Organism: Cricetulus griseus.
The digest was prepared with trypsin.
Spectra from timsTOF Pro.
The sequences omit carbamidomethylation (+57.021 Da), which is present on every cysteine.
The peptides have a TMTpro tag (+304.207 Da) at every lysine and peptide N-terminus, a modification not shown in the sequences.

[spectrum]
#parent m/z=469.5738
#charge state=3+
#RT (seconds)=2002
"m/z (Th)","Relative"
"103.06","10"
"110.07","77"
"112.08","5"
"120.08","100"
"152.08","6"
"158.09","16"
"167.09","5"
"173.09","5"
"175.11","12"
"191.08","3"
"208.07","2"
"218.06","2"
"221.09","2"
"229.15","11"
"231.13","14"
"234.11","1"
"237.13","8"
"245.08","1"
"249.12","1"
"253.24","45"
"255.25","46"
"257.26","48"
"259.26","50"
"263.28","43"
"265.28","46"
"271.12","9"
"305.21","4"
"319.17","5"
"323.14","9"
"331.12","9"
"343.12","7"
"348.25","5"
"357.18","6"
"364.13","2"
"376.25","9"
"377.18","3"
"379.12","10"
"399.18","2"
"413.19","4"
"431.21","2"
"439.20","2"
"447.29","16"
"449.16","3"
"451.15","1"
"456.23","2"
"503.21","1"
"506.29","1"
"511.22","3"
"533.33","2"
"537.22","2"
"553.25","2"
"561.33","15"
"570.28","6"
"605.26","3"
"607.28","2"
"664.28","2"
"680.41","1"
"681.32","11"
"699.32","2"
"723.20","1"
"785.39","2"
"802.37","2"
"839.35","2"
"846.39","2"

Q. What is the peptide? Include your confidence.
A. AANFENHSGR, probability 99%

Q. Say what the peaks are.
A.
y3	319.17
y4	456.23
y5	570.28
y6	699.32
y7	846.39
b1	376.25
b2	447.29
b3	561.33
y1-17	158.09
y4-17	439.20
y5-17	553.25
y6-18	681.32
a1	348.25
a3	533.33
imm. H	110.07
imm. F	120.08
whole tag	305.21